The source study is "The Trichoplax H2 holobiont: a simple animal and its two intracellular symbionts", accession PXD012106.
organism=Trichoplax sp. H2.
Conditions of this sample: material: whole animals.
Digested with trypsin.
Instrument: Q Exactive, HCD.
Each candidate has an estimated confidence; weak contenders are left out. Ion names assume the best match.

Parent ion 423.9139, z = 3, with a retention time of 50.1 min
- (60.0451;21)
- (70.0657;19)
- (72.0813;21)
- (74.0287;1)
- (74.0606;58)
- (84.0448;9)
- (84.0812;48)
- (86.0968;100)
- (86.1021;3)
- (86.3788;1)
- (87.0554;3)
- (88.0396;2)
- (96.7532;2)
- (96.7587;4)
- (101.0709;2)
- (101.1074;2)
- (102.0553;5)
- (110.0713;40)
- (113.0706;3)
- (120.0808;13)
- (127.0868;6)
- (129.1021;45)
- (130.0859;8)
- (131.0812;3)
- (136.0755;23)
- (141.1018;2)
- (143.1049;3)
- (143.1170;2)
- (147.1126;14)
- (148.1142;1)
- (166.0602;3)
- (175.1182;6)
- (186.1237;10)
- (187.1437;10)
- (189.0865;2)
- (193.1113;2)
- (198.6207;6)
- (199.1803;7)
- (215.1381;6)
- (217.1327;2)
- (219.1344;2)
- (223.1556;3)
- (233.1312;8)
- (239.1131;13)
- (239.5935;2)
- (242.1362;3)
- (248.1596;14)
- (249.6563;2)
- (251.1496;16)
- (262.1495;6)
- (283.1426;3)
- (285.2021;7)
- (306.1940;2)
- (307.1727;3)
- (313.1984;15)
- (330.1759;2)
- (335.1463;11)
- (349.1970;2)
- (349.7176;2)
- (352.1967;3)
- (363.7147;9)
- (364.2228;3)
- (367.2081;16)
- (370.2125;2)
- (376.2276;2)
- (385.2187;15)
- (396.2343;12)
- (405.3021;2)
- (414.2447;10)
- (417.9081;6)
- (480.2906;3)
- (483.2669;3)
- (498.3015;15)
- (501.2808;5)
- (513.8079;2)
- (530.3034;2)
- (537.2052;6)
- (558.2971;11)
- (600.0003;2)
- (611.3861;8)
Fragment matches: 147.1126 (y1 +K) | 74.0606 (y1(2+)) | 248.1596 (y2 +T) | 385.2187 (y3 +H) | 193.1113 (y3(2+)) | 498.3015 (y4 +I) | 249.6563 (y4(2+)) | 611.3861 (y5 +L) | 306.1940 (y5(2+)) | 313.1984 (b3 +RGV) | 414.2447 (b4 +T) | 501.2808 (b5 +S) | 558.2971 (b6 +G) | 330.1759 (b7(2+) +T) | 129.1021 (y1-18) | 130.0859 (y1-17) | 367.2081 (y3-18) | 480.2906 (y4-18) | 376.2276 (y7-18(2+)) | 396.2343 (b4-18) | 198.6207 (b4-18(2+)) | 483.2669 (b5-18) | 242.1362 (b5-18(2+)) | 285.2021 (a3) | 530.3034 (a6) | 417.9081 (prec-18(3+)) | 187.1437 (int(TL-28)) | 189.0865 (int(TS)) | 215.1381 (int(TL)) | 223.1556 (int(IH-28)) | 239.1131 (int(HT)) | 251.1496 (int(IH)) | 352.1967 (int(IHT)) | 60.0451 (imm S) | 72.0813 (imm V) | 84.0812 (imm K-17) | 86.0968 (imm L/I) | 101.1074 (imm K) | 110.0713 (imm H) | 148.1142 (y1 iso1)
Peptide candidates:
1. RGVTSGTLIHTK (confidence 0.99)
PTMs: none
Elemental formula: C54H96N18O17
Calculated mass: 1268.7201 Da
Error: -0.2 ppm
Protein: H15 domain-containing protein (TRIADDRAFT_53828, B3RQA0)
Residues: 73-84
Neutral mass: 1268.720 Da
Order taken from the database: R1-V3